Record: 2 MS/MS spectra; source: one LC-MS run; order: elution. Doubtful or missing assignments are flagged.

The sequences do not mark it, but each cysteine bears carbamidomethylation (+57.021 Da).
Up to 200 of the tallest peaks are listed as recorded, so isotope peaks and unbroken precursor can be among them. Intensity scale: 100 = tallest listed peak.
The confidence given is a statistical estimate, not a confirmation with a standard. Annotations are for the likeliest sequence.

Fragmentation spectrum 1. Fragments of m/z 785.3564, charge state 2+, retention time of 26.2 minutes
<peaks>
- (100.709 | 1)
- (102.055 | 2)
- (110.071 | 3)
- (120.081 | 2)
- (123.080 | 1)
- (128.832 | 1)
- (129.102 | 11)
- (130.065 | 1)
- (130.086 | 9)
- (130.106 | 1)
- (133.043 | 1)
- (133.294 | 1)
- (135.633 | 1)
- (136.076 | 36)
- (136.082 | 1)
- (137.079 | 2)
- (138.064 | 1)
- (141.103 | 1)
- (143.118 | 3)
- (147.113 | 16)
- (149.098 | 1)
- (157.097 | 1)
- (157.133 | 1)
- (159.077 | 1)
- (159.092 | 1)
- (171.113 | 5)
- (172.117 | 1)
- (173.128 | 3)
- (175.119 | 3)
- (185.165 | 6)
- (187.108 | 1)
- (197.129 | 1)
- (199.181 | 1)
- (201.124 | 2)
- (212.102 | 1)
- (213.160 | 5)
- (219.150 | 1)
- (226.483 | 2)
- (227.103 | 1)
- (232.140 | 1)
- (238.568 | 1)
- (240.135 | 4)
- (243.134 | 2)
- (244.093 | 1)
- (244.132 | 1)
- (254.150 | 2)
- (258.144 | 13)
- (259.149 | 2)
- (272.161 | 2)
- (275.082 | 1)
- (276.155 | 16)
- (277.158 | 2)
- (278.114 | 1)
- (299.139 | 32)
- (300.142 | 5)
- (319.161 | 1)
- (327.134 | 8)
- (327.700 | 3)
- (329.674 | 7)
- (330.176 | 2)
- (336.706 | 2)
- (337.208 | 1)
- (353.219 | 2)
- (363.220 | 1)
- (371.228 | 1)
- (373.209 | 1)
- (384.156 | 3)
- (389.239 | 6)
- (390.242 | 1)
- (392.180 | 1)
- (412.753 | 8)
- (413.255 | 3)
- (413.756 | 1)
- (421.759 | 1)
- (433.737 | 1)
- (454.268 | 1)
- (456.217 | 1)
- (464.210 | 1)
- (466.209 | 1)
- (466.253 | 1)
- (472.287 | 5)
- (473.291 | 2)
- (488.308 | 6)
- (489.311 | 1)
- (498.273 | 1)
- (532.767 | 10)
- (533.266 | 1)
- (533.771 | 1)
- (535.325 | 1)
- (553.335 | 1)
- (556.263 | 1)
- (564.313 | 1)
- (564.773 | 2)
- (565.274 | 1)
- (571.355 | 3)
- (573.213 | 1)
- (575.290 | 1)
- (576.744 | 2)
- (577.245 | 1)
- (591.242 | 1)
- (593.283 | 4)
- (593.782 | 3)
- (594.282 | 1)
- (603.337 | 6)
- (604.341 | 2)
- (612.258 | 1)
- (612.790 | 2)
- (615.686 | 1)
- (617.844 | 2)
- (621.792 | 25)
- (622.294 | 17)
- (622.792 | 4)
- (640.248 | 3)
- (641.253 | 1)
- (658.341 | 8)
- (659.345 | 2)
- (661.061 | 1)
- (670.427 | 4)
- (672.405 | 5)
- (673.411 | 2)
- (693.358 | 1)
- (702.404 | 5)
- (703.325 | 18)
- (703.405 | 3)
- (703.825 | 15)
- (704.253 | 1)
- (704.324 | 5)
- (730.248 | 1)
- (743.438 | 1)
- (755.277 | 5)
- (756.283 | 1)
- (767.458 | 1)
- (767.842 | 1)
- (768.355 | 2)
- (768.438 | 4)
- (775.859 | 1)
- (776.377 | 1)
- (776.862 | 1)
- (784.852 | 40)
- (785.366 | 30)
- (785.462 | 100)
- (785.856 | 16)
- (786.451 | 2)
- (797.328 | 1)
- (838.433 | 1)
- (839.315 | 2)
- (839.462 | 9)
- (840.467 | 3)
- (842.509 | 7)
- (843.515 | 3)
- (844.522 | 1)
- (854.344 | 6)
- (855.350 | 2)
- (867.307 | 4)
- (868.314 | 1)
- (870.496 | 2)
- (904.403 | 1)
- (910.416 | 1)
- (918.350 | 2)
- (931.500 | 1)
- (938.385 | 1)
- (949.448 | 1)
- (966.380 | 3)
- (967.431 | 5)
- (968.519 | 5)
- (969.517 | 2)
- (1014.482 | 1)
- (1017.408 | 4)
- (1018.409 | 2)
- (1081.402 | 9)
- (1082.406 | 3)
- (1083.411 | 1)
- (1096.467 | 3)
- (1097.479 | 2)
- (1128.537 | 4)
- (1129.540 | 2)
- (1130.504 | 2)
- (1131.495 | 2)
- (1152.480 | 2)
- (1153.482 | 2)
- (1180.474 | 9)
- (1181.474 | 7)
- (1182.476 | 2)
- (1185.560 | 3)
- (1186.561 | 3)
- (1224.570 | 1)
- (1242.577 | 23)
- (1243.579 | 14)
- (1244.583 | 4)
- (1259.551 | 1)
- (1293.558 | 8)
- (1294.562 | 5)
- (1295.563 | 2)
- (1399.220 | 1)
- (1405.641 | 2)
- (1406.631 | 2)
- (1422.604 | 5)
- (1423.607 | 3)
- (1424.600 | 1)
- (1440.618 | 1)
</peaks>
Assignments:
- 147.113: y1
- 276.155: y2
- 389.239: y3
- 488.308: y4
- 603.337: y5
- 702.404: y6
- 839.462: y7
- 1128.537: y9
- 564.773: y9++
- 1185.560: y10
- 593.283: y10++
- 1242.577: y11
- 621.792: y11++
- 1405.641: y12
- 703.325: y12++
- 327.134: b2
- 384.156: b3
- 730.248: b6
- 867.307: b7
- 966.380: b8
- 1081.402: b9
- 1180.474: b10
- 1293.558: b11
- 1422.604: b12
- 129.102: y1-H2O
- 130.086: y1-NH3
- 258.144: y2-H2O
- 371.228: y3-H2O
- 556.263: y9-NH3++
- 1224.570: y11-H2O
- 612.790: y11-H2O++
- 299.139: a2
- 839.315: a7
- 938.385: a8
- 1152.480: a10
- 775.859: precursor-H2O++
- 784.852: precursor++
- 185.165: int. VI-CO
- 213.160: int. VI
- 243.134: int. IE
- 275.082: int. GGC
- 278.114: int. YGG
- 102.055: immonium E
- 110.071: immonium H
- 133.043: immonium C(cam)
- 136.076: immonium Y
- 130.106: y1-H2O M+1
- 137.079: immonium Y M+1
- 259.149: y2-H2O M+1
- 277.158: y2 M+1
- 300.142: a2 M+1
- 390.242: y3 M+1
- 489.311: y4 M+1
- 565.274: y9++ M+1
- 593.782: y10++ M+1
- 594.282: y10++ M+2
- 604.341: y5 M+1
- 622.294: y11++ M+1
- 622.792: y11++ M+2
- 703.405: y6 M+1
- 703.825: y12++ M+1
- 704.324: y12++ M+2
- 840.467: y7 M+1
- 868.314: b7 M+1
- 1082.406: b9 M+1
- 1083.411: b9 M+2
- 1129.540: y9 M+1
- 1153.482: a10 M+1
- 1181.474: b10 M+1
- 1182.476: b10 M+2
- 1186.561: y10 M+1
- 1243.579: y11 M+1
- 1244.583: y11 M+2
- 1294.562: b11 M+1
- 1295.563: b11 M+2
- 1423.607: b12 M+1
- 1424.600: b12 M+2
Assignment: YYGGCEHVDVIEK at M+1 (high, 99%)
PTMs: only the fixed ones
Calculated monoisotopic mass: 1567.6977 Da

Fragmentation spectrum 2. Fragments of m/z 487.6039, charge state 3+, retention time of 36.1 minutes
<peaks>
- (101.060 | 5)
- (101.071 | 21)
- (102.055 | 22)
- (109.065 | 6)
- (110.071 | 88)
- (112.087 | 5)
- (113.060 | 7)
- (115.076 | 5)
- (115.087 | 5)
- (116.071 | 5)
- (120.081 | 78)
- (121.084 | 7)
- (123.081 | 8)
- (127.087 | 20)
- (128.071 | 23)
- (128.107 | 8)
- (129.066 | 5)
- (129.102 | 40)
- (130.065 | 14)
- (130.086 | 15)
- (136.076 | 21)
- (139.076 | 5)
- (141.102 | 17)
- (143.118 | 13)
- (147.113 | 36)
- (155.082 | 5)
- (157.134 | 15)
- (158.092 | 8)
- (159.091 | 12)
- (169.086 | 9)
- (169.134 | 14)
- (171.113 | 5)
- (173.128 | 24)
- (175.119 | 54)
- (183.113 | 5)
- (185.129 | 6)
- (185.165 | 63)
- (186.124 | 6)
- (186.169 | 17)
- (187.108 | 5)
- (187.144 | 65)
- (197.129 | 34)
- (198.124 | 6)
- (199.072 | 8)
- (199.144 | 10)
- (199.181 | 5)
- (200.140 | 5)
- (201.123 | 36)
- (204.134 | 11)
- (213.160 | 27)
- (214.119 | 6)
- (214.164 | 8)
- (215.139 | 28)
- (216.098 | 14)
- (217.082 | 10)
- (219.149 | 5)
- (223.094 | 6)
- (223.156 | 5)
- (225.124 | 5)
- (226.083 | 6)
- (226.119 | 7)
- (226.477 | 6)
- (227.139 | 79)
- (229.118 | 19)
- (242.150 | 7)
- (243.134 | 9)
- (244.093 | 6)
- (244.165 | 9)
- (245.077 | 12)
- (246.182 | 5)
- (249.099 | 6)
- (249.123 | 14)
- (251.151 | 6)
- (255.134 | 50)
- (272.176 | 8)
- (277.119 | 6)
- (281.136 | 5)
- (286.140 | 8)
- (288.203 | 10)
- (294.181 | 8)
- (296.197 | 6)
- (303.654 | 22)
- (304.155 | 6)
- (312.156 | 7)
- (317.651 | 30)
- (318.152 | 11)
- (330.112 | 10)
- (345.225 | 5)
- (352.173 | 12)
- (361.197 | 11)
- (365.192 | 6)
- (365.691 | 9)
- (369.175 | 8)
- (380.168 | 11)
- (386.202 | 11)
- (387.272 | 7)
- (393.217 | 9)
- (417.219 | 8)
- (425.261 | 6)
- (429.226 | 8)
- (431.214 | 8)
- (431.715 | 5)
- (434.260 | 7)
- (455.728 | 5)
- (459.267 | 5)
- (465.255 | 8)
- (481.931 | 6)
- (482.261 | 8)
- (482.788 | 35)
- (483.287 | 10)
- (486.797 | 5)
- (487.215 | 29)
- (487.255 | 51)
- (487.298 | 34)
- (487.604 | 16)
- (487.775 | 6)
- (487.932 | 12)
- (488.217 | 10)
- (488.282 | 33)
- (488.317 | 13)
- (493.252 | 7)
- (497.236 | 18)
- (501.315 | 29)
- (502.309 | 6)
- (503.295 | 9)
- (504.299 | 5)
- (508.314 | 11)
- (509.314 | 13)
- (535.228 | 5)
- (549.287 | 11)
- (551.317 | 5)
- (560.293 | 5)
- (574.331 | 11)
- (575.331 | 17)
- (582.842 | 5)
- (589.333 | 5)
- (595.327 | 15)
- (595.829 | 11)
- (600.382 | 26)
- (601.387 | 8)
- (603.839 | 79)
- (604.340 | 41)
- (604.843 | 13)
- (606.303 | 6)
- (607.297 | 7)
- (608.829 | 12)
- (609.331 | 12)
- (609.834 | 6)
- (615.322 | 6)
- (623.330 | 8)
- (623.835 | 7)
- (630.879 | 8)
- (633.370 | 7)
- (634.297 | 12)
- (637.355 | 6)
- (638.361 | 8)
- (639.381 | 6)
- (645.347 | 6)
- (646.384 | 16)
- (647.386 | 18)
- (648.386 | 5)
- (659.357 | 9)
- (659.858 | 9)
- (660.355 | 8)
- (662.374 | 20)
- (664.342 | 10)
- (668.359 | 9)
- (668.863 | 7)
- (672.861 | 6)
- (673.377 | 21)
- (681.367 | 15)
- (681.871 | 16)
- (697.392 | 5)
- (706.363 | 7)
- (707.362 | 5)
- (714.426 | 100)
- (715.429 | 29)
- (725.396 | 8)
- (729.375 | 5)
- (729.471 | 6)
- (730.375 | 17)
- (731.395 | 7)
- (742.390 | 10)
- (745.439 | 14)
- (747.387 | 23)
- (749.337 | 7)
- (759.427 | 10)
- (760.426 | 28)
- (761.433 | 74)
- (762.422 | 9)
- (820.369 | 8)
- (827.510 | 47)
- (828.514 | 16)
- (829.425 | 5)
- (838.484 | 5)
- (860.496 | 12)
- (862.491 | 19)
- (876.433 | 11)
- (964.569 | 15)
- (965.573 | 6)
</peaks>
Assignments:
- 175.119: y1
- 288.203: y2
- 387.272: y3
- 501.315: y4
- 600.382: y5
- 714.426: y6
- 827.510: y7
- 964.569: y8
- 482.788: y8++
- 575.331: y10++
- 603.839: y11++
- 668.359: y12++
- 255.134: b2
- 312.156: b3
- 369.175: b4
- 497.236: b5
- 634.297: b6
- 317.651: b6++
- 431.214: b8++
- 158.092: y1-NH3
- 697.392: y6-NH3
- 595.327: y11-NH3++
- 659.357: y12-H2O++
- 365.192: b7-H2O++
- 227.139: a2
- 606.303: a6
- 481.931: precursor-NH3+++
- 487.604: precursor+++
- 226.083: int. EGG-H2O
- 244.093: int. EGG
- 380.168: int. GGQH
- 493.252: int. QHLN
- 101.071: immonium Q
- 102.055: immonium E
- 110.071: immonium H
- 112.087: immonium R-NH3
- 318.152: b6++ M+1
- 431.715: b8++ M+1
- 482.261: precursor-NH3+++ M+1
- 483.287: y8++ M+1
- 595.829: y11-NH3++ M+1
- 601.387: y5 M+1
- 604.340: y11++ M+1
- 604.843: y11++ M+2
- 659.858: y12-H2O++ M+1
- 660.355: y12-H2O++ M+2
- 668.863: y12++ M+1
- 715.429: y6 M+1
- 828.514: y7 M+1
- 965.573: y8 M+1
Assignment: (+26)-VEGGQHLNVNVLR (medium, 65%)

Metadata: The peptides come from proteins digested with trypsin. How were the spectra acquired? On Orbitrap Exploris 480, using HCD.